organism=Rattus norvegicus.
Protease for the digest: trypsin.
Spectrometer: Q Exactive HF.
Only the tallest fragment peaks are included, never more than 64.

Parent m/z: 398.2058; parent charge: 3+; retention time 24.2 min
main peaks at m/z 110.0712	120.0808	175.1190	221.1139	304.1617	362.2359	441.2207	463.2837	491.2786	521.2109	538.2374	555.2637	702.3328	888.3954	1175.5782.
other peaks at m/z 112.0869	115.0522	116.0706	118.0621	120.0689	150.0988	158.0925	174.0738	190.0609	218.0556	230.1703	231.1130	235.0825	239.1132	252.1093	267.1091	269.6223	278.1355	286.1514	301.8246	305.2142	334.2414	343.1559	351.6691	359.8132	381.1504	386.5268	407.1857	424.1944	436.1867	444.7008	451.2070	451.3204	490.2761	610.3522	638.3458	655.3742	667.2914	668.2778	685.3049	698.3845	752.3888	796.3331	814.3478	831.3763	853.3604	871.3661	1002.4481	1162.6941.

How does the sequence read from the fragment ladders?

Precursor m/z 398.2058 at 3+ works out to 1191.596 Da neutral mass.

The y ions, taken from the C-terminus, build up from water plus a proton (19.018):
y1 175.1190: +156.1012 = R
y2 304.1617: +129.0427 = E
y3 441.2207: +137.0590 = H
y4 555.2637: +114.0430 = N
y5 702.3328: +147.0691 = F
y6 831.3763: +129.0435 = E
The last y ion falls 361.23 short of MH+, which corresponds to G with the terminal +304.21

Start at 1.007 (a proton) and follow the b series from the N-terminus:
b1 362.2359: +361.2286 = G with the terminal +304.21
b2 491.2786: +129.0427 = E
b3 638.3458: +147.0672 = F
b4 752.3888: +114.0430 = N
Last b ion to whole peptide (MH+, less water): 422.20 = a stretch that the mass alone does not identify

Match: (+304.21)-GEFNHER, calculated mass 1191.596 Da.

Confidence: very high, 99%
Fragment matches: y1 (175.1190), y2 (304.1617), y3 (441.2207), y3^2 (221.1139), y4 (555.2637), y4^2 (278.1355), y5 (702.3328), y5^2 (351.6691), y6 (831.3763), b1 (362.2359), b2 (491.2786), b3 (638.3458), b4 (752.3888), y1-NH3 (158.0925), y2-H2O (286.1514), y3-NH3 (424.1944), y4-NH3 (538.2374), y4-NH3^2 (269.6223), y5-NH3 (685.3049), y5-NH3^2 (343.1559), y6-NH3 (814.3478), y6-H2O^2 (407.1857), a1 (334.2414), a2 (463.2837), a3 (610.3522), internal HE-CO (239.1132), internal NH (252.1093), internal HE (267.1091), internal NHE (381.1504), imm H (110.0712), imm R-NH3 (112.0869), imm F (120.0808), whole tag (305.2142)